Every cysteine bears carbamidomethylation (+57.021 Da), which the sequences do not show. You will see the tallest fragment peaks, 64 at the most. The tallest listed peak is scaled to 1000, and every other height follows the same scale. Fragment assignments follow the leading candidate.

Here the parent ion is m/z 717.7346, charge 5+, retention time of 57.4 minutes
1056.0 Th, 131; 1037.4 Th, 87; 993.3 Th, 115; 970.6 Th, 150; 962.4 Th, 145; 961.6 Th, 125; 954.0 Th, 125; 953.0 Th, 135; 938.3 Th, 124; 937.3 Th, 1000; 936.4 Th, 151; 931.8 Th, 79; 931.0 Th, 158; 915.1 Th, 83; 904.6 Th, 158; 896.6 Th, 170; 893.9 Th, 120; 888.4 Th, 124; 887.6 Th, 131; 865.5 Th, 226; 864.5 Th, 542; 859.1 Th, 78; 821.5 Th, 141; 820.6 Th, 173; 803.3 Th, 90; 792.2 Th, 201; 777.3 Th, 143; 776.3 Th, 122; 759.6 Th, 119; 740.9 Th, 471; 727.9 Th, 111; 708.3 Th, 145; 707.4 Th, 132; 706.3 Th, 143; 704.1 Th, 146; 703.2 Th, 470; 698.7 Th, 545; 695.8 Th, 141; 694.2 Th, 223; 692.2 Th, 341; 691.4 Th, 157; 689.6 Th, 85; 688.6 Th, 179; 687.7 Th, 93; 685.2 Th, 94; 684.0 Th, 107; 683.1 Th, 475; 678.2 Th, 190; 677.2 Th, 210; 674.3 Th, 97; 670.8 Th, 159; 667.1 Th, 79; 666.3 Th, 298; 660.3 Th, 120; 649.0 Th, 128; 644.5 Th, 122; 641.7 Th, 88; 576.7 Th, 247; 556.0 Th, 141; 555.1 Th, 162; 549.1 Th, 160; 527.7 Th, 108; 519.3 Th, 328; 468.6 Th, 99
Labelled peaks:
519.3 b8++
549.1 y4
677.2 y5
683.1 y12++
776.3 y6
864.5 y15++
937.3 b24+++
961.6 y17++
1037.4 b8
Proposed peptide: RESEKEN[Deamidated]YLSEHCPPLHIPGSMSEVQELCK 65%; R[Deamidated]ESEKENYLSEHCPPLHIPGSMSEVQELCK 25%
The doubt is over which residue is modified.
Measured neutral mass: 3583.637 Da

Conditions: Cleavage enzyme: trypsin. Fragmentation technique: CID. MS2 resolution: low (0.5 m/z tolerance).